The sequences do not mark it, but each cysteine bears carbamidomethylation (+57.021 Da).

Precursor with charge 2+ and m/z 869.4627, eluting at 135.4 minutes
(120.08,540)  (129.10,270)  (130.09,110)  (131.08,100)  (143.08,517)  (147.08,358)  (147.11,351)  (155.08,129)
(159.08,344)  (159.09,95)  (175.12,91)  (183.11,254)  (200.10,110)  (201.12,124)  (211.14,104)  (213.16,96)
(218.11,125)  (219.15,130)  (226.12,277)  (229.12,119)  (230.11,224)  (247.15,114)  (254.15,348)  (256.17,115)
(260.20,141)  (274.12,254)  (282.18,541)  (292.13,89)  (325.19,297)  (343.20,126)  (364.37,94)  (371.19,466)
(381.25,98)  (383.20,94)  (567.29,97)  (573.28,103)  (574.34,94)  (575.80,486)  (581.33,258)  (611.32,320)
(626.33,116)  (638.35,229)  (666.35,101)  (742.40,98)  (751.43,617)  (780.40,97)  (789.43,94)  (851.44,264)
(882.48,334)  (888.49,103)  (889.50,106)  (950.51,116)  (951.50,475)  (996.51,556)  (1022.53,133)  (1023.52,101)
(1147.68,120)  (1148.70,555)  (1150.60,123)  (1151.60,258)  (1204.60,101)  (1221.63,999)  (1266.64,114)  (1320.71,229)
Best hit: AALDPLGIMNPGAVLSAAG
Assignment confidence: 99%
Not ruled out: none in contention
Mods: none; Elemental formula: C76H128N20O24S; Theoretical neutral mass: 1736.9131 Da; Precursor mass error: -1.3 ppm; Protein: FAD linked oxidase domain protein (Pden_4312, A1BA32); Residues: 448-466; Protein's organism: Paracoccus denitrificans; Observed mass: 1736.911 Da
Annotation:
b2	143.08
y2	147.08
y3-H2O	200.10
y3	218.11
int PGA	226.12
int SAA	230.11
b3	256.17
int PGAV	325.19
a4	343.20
b4	371.19
int PLGI	381.25
int DPLG	383.20
b6	581.33
int PLGIMN	626.33
b7	638.35
y9	742.40
b8	751.43
b9	882.48
b10	996.51
b12	1150.60
b13-NH3	1204.60
b13	1221.63
b14	1320.71

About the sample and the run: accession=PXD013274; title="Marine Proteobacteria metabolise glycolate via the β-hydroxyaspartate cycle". Material from Paracoccus denitrificans PD1222 was analysed. Sample details: strain: PD1222; material: cells; time: mid-exponential phase; extract: SDS lysate, tryptic peptides (SP3). Digestion: trypsin. The experiment used Q Exactive as its mass spectrometer.